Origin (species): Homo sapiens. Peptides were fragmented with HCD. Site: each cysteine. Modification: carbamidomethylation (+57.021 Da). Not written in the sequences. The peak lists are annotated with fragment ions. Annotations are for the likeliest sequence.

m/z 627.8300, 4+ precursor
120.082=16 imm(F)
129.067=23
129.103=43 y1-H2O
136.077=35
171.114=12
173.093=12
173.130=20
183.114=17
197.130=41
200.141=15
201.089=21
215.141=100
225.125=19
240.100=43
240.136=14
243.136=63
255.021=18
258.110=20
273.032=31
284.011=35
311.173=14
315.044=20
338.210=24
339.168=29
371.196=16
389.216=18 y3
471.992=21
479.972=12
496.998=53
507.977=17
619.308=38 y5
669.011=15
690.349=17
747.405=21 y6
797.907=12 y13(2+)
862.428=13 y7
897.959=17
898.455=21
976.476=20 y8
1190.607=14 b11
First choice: NTVAALKSEFQ[+0.9840]KTLNDKTENQK 0.75; alternatively N[+0.9840]TVAALKSEFQKTLNDKTENQK 0.10
The site of the modification is ambiguous.
Protein: Leucine zipper transcription factor-like protein 1 (LZTFL1, Q9NQ48)
Organism: Homo sapiens
Neutral mass: 2507.291 Da